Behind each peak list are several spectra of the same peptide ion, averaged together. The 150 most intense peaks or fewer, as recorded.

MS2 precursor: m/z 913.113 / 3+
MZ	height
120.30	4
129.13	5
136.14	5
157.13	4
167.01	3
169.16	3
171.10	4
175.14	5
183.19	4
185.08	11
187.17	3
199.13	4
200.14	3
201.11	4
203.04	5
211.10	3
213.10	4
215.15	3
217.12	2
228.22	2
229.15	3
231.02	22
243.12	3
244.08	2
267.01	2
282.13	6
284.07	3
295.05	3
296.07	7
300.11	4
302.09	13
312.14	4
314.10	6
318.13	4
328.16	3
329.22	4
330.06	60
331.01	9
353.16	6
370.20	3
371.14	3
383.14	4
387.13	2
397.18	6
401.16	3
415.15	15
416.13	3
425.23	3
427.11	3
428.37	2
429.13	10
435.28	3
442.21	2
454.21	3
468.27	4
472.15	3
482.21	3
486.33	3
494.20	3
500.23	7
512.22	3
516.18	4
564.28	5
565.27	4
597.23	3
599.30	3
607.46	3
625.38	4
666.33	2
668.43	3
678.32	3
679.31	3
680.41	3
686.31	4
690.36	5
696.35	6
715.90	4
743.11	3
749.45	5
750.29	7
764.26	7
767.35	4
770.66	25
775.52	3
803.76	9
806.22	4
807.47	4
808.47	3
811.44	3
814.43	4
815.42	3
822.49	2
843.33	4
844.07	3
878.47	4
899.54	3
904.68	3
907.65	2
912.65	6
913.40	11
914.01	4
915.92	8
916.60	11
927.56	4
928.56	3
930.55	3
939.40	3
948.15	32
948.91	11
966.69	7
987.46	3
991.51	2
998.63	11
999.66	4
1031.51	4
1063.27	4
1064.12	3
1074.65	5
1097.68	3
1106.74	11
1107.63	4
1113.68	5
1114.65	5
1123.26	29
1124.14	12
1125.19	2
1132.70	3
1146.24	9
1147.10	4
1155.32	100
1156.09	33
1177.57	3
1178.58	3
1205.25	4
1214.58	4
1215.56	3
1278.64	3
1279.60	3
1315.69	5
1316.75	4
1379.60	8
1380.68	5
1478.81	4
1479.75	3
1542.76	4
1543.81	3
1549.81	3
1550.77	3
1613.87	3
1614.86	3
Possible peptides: {"DDVVPSETPLAAYTTGELKADEIM(ox)R": 0.99}
Elemental formula: C117H189N29O44S
Explained intensity: 39%
From protein: Sucrose-phosphate synthase (SPS, P31927)
Location: 1032-1056
Order taken from the database: S6-E7, P9-Y13, G16-E17, A20-D21, E22-M24
What each peak is: 175.14 [y1] | 203.04 [a2] | 231.02 [b2] | 302.09 [a3] | 330.06 [b3] | 429.13 [b4] | 564.28 [y4] | 750.29 [y6] | 770.66 [y21^3] | 803.76 [y22^3] | 843.33 [b8] | 878.47 [y7] | 948.15 [y17^2] | 991.51 [y8] | 998.63 [y18^2] | 1106.74 [y20^2] | 1146.24 [y21-H2O^2] | 1155.32 [y21^2] | 1177.57 [y10] | 1178.58 [y10 isotope] | 1278.64 [y11] | 1279.60 [y11 isotope] | 1379.60 [y12] | 1380.68 [y12 isotope]

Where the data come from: Sampled organism(s): Zea mays. Ions fragmented via HCD. The fragment scans are low resolution (about ±0.5 m/z).